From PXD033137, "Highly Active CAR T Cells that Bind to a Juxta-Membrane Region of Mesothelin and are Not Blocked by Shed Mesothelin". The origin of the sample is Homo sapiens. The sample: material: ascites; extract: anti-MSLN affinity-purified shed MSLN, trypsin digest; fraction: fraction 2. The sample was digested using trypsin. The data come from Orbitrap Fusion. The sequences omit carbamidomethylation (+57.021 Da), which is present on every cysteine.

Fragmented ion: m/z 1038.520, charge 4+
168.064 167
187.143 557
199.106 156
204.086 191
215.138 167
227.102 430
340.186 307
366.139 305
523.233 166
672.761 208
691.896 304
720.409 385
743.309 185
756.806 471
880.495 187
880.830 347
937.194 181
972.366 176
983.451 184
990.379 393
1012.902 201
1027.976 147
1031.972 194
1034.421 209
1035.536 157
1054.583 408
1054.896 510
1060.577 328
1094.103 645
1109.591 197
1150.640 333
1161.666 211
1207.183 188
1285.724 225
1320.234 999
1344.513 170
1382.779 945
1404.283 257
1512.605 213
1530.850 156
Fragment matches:
720.409,y6
1060.577,y9 +PKD
1285.724,y11 +PK
1382.779,y12 +P
691.896,y12 2+
1094.103,y20 2+
1150.640,y21 2+ +L
1207.183,y22 2+ +L
1320.234,y24 2+ +PE
880.495,y24 3+
1404.283,y26 2+ +PA
990.379,b8
1344.513,b11 +PPC
672.761,b11 2+
1512.605,b13 +PA
756.806,b13 2+
972.366,b8-H2O
187.143,int(TL-CO)
199.106,int(PE-CO)
215.138,int(TL)
227.102,int(PE)
340.186,int(PEL)
523.233,int(PPCPA)
880.830,y24 3+ isotope
Suggested sequence: SCDKTHTCPPCPAPELLGGPSVFLFPPKPKDTLMISR
Reliability: 0.90
Monoisotopic mass: 4150.0512 Da; Matched intensity: 70%; Cleavages seen: 10 of 36; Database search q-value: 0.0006; Measured neutral mass: 4150.051 Da